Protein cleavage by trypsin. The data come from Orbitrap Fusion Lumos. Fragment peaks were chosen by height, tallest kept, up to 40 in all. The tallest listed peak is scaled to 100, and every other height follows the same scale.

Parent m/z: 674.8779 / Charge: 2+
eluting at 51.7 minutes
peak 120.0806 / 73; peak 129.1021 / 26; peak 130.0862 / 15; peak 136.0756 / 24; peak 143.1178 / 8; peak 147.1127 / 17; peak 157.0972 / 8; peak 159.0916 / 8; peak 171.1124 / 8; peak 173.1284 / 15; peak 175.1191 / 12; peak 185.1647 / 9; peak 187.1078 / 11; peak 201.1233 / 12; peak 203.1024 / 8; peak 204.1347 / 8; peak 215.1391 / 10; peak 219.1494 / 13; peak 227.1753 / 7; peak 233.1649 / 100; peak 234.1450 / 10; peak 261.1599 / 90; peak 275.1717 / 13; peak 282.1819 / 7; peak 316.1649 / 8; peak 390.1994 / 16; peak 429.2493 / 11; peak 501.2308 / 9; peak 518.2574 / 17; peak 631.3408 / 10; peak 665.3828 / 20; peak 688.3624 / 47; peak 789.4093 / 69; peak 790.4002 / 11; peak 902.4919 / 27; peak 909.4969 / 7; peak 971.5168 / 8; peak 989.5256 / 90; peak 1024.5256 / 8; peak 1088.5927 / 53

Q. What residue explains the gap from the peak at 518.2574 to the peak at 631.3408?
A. The observed gap, 113.0834, agrees with the residue mass of leucine or isoleucine (L/I), 113.0841.

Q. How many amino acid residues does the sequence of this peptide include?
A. Residues: 13.

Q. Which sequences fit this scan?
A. {"LFVSLTGLQDAGK": 0.99}

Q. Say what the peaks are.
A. Imm-F = 120.0806; y1-H2O = 129.1021; y1-NH3 = 130.0862; internal GL-CO = 143.1178; y1 = 147.1127; internal GL = 171.1124; internal SL-CO = 173.1284; y2-NH3 = 187.1078; internal SL = 201.1233; y2 = 204.1347; internal LT = 215.1391; a2 = 233.1649; b2 = 261.1599; y3 = 275.1717; y4 = 390.1994; b4-H2O = 429.2493; y5-NH3 = 501.2308; y5 = 518.2574; y6 = 631.3408; y7 = 688.3624; y8 = 789.4093; y9 = 902.4919; y10-H2O = 971.5168; y10 = 989.5256; y11 = 1088.5927

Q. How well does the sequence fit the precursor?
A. Using the theoretical m/z of 674.8772, one obtains an error of +1.1 ppm.

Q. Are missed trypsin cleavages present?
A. Zero missed sites.

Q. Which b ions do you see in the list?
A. b2.

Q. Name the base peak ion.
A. m/z 233.1649 is identified as a2, representing the first 2 residues (LF), charge 1+, minus CO.